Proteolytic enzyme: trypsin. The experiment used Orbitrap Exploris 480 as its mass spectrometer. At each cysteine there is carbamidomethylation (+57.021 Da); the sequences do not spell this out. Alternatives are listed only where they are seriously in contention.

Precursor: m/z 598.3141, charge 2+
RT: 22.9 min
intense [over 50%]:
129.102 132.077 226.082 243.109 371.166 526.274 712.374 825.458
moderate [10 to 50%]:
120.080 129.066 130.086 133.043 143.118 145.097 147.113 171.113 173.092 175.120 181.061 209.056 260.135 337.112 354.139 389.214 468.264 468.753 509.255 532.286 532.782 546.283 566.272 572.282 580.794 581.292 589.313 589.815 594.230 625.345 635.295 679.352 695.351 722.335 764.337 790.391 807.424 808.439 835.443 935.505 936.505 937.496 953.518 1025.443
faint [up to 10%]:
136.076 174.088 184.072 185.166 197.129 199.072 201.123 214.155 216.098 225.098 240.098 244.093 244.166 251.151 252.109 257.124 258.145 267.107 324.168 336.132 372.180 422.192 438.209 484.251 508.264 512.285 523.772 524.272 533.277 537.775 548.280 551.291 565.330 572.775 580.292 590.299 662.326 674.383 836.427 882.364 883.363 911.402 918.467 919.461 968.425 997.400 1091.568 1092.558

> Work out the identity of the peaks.
147.113 y1 +K, 389.214 y3 +NQ, 526.274 y4 +H, 625.345 y5 +V, 712.374 y6 +S, 825.458 y7 +I, 953.518 y8 +Q, 243.109 b2 +NQ, 371.166 b3 +Q, 484.251 b4 +I, 129.102 y1-H2O, 130.086 y1-NH3, 258.145 y2-NH3, 508.264 y4-H2O, 695.351 y6-NH3, 808.439 y7-NH3, 935.505 y8-H2O, 468.753 y8-NH3²⁺, 532.286 y9-H2O²⁺, 532.782 y9-NH3²⁺, 225.098 b2-H2O, 226.082 b2-NH3, 354.139 b3-NH3, 790.391 b7-NH3, 589.313 precursor-H2O²⁺, 201.123 internal IS, 252.109 internal HN, 257.124 internal QQ, 324.168 internal SVH, 438.209 internal SVHN, 589.815 precursor-H2O²⁺ iso1

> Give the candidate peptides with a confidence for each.
NQQISVHNQK
How sure: confident

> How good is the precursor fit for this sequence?
The deviation from the calculated m/z of 598.3125 is +2.6 ppm.

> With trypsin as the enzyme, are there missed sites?
Zero missed sites.

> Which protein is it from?
Complement component 5 (A0A8P4K0Z8), residues 1363 to 1372 (other genes whose proteins hold it: 2).